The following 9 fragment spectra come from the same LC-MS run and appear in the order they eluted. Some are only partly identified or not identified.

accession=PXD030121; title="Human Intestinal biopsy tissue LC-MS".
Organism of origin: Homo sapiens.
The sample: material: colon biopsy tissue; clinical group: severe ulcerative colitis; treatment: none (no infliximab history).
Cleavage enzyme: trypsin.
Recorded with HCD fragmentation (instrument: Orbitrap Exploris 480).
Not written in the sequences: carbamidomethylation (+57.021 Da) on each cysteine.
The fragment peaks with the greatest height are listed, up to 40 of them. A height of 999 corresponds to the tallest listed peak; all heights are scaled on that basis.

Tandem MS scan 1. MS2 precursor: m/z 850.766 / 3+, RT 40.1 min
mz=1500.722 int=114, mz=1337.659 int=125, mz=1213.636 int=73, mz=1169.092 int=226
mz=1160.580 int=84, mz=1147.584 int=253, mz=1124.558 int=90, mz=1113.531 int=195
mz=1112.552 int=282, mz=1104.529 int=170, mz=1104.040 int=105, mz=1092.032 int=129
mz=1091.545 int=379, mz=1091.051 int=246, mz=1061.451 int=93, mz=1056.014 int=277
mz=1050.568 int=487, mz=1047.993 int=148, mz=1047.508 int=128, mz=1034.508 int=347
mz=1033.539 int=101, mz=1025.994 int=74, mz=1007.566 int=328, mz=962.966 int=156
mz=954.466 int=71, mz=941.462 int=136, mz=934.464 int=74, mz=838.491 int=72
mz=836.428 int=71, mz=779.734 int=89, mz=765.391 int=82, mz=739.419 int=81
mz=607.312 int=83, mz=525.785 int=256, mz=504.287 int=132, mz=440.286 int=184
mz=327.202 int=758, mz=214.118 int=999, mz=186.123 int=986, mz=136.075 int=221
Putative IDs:
  NVIIWGNHSSTQYPDVNHAK[Carbamyl]VK [35%]
Ion assignments:
y6: 739.419
y7: 838.491
y9: 1050.568
y9 2+: 525.785
y10: 1213.636
y10 2+: 607.312
y13 2+: 765.391
y16 2+: 934.464
y17 2+: 962.966
y18 2+: 1056.014
y19 2+: 1112.552
y20 2+: 1169.092
y20 3+: 779.734
b2: 214.118
b3: 327.202
b4: 440.286
b12: 1337.659
b13: 1500.722
y9-NH3: 1033.539
y19-NH3 2+: 1104.040
y20-NH3 2+: 1160.580
b17-H2O 2+: 954.466
a2: 186.123
Imm-Y: 136.075

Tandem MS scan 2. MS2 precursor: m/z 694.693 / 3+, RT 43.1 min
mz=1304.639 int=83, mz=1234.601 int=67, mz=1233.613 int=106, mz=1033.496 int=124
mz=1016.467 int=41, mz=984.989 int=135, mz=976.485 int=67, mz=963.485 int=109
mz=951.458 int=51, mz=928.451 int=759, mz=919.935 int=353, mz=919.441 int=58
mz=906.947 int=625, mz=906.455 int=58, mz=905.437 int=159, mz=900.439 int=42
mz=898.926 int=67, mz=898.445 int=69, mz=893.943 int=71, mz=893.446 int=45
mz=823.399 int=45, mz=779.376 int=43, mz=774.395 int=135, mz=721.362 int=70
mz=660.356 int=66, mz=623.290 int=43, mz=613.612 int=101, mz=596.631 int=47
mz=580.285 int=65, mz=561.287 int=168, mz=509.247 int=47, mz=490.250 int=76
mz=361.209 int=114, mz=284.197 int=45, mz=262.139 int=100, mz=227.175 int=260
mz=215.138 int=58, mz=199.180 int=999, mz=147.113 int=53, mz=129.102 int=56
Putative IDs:
  IIGAK[Carbamyl]DHASIQMNVAEVDK [90%]
Share of listed intensity explained: 71%
Source protein: Small ribosomal subunit protein eS21 (RPS21, P63220)
Order taken from the database: A4-D6, S9-I10
Ion assignments:
y1: 147.113
y2: 262.139
y3: 361.209
y4: 490.250
y5: 561.287
y6: 660.356
y7: 774.395
y8: 905.437
y9: 1033.496
y11: 1233.613
y12: 1304.639
y13 2+: 721.362
y17 2+: 928.451
y18 2+: 984.989
b2: 227.175
b3: 284.197
y1-H2O: 129.102
y9-NH3: 1016.467
y17-H2O 2+: 919.441
y17-NH3 2+: 919.935
y18-NH3 2+: 976.485
a2: 199.180

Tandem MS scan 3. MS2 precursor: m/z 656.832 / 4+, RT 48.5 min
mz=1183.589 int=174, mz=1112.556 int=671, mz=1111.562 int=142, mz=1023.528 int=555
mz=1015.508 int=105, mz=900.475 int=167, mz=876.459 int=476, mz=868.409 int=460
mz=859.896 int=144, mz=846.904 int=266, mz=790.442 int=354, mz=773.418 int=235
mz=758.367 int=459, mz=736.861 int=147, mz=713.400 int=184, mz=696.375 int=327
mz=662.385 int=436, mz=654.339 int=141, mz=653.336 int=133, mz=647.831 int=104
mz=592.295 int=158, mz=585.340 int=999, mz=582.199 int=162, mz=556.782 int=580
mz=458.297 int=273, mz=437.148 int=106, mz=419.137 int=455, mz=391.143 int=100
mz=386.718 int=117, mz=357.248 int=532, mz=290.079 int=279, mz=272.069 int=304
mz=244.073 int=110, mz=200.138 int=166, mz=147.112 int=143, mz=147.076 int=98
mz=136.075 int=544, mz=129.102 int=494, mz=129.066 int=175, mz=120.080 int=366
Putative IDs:
  VGAVDADK[Carbamyl]HHSLGGQYGVQGFPTIK [25%]
Ion assignments:
y1: 147.112
y4: 458.297
y6: 662.385
y7: 790.442
b15 2+: 758.367
b17 2+: 868.409
y7-NH3: 773.418
y7-H2O 2+: 386.718
b17-NH3 2+: 859.896
a2: 129.102
a3: 200.138
Imm-F: 120.080
Imm-Y: 136.075

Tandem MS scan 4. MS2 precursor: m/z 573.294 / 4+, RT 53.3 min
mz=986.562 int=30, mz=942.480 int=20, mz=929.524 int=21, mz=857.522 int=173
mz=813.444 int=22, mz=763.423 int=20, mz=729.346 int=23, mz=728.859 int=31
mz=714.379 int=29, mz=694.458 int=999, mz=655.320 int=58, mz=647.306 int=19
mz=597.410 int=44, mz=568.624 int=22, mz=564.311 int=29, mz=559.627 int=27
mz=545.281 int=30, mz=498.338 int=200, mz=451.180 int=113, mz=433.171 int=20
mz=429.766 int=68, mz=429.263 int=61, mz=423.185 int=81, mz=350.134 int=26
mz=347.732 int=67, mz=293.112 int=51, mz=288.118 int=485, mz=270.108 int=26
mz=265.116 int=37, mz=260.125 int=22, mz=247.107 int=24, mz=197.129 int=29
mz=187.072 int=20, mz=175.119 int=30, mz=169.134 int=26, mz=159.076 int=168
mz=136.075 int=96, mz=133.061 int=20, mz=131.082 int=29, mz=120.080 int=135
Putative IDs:
  VVHAK[Carbamyl]GAGAFGYFEVTHDITK [30%]
  [Carbamyl]-VVHAKGAGAFGYFEVTHDITK [5%]
Ion assignments, assuming the first:
y6: 714.379
y7: 813.444
y8: 942.480
y9 2+: 545.281
y11 2+: 655.320
y12 2+: 728.859
b8: 763.423
Imm-F: 120.080
Imm-Y: 136.075

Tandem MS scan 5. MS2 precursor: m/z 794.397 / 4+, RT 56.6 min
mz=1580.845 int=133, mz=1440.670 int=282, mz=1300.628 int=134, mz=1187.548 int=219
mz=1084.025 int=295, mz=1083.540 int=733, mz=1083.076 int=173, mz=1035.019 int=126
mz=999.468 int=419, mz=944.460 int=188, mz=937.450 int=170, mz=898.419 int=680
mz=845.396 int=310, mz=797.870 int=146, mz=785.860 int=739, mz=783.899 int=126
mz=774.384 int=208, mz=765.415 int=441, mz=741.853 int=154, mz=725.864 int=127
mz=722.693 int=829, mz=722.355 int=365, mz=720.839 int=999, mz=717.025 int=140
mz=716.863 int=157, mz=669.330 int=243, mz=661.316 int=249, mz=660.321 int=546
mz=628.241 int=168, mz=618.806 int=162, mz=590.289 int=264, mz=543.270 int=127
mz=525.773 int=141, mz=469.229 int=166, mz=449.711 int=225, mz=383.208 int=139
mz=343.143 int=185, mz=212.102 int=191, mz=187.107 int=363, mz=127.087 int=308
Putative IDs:
  ALSDHHIYLEGTLLK[Carbamyl]PNMVTPGHACTQK [35%]
Ion assignments:
y8: 898.419
y8 2+: 449.711
y9: 999.468
y13: 1440.670
y13 2+: 720.839
b6: 661.316
b7: 774.384
b8: 937.450
b8 2+: 469.229
b9 2+: 525.773
b10 2+: 590.289
b11 2+: 618.806
b12 2+: 669.330
b13 2+: 725.864
y14-NH3 2+: 797.870
b12-H2O 2+: 660.321
b13-H2O 2+: 716.863
int. PN: 212.102
int. PNM: 343.143

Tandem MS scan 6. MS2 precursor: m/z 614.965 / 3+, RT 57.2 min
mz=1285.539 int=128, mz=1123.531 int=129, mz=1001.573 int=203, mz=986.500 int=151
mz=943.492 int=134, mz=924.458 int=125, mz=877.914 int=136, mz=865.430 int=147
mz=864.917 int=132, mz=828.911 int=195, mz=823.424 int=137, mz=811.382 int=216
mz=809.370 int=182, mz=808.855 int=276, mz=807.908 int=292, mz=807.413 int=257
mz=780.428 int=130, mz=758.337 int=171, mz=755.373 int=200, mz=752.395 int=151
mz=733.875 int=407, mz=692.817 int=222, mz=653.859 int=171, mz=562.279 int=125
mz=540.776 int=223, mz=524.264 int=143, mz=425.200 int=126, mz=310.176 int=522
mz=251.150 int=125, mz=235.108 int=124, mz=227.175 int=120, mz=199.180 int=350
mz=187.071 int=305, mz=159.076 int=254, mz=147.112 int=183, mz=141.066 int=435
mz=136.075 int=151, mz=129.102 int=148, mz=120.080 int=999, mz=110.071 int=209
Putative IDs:
  ADFCIIHYAGK[Carbamyl]VDYK [90%]
Share of listed intensity explained: 56%
Order taken from the database: A1-D2, C4-I6, G10-K11
Ion assignments:
y1: 147.112
y2: 310.176
y3: 425.200
y4: 524.264
y6: 752.395
y7: 823.424
y8: 986.500
y9: 1123.531
y9 2+: 562.279
y12 2+: 755.373
y13 2+: 828.911
b2: 187.071
y1-H2O: 129.102
y14-NH3 2+: 877.914
a2: 159.076
int. II-CO: 199.180
int. II: 227.175
int. YA: 235.108
int. IH: 251.150
Imm-H: 110.071
Imm-F: 120.080
Imm-Y: 136.075

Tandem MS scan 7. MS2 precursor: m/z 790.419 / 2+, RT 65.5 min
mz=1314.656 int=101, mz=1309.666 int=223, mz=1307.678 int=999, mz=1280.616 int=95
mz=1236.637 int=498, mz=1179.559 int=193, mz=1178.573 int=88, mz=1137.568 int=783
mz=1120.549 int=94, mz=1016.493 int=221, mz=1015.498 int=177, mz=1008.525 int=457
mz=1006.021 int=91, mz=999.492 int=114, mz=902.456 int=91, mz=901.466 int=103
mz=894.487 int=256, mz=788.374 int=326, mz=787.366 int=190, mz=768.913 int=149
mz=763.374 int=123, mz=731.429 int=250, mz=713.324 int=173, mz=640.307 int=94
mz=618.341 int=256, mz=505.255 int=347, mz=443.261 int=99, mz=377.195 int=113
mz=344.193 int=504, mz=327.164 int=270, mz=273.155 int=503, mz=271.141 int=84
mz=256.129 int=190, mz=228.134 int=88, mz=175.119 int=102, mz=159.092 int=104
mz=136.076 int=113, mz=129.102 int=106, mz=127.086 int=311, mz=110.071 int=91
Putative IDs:
  TK[Carbamyl]AVENYLIQMAR [90%]
Share of listed intensity explained: 64%
Source protein: Programmed cell death protein 5 (PDCD5, O14737)
Order taken from the database: T1-K2, M11-A12
Ion assignments:
y1: 175.119
y3: 377.195
y4: 505.255
y5: 618.341
y6: 731.429
y7: 894.487
y8: 1008.525
y9: 1137.568
y10: 1236.637
y11: 1307.678
b2: 273.155
b3: 344.193
b4: 443.261
y9-NH3: 1120.549
b2-NH3: 256.129
b3-NH3: 327.164
Imm-Y: 136.076

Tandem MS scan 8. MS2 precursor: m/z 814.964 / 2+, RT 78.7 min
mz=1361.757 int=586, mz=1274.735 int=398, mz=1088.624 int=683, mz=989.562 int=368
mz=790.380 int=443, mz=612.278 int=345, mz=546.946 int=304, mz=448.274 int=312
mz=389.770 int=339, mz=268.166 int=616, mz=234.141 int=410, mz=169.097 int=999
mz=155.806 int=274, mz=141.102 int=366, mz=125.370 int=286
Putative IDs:
  PAVSSVVNSIQVLTSK [90%]
Share of listed intensity explained: 70%
Source protein: Ribosome-binding protein 1 (RRBP1, Q9P2E9)
Specificity: one end was not made by the enzyme
Order taken from the database: P1-A2, S5-V6, N8-V12, L13-T14, S15-K16
Ion assignments:
y2: 234.141
y4: 448.274
y9: 989.562
y10: 1088.624
y12: 1274.735
y13: 1361.757
b2: 169.097
b3: 268.166
a2: 141.102

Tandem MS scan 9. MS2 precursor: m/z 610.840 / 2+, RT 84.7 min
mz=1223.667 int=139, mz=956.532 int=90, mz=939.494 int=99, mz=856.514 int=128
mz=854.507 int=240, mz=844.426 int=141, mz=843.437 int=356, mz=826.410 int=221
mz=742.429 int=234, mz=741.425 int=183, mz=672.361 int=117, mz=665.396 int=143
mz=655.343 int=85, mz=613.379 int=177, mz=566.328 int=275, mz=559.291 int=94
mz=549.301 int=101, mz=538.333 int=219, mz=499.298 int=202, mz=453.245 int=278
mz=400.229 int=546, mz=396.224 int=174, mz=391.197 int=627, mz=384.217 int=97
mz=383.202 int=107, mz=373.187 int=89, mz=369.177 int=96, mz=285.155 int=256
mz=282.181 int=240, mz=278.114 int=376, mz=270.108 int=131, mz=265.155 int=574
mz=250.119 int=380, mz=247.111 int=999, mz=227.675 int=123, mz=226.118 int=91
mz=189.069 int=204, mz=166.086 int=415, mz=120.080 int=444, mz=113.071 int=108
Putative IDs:
  NYLPAINGIVF [99%]
Share of listed intensity explained: 55%
Specificity: one end was not made by the enzyme
Order taken from the database: N1-Y2, P4-A5, N7-G8
Ion assignments:
y1: 166.086
y2: 265.155
y5: 549.301
b2: 278.114
b3: 391.197
b5: 559.291
b6: 672.361
b8: 843.437
b9: 956.532
b3-H2O: 373.187
b6-NH3: 655.343
b8-NH3: 826.410
b9-NH3: 939.494
a2: 250.119
int. LPA: 282.181
int. ING: 285.155
int. PAIN: 396.224
int. PAING: 453.245
int. PAINGI: 566.328
Imm-F: 120.080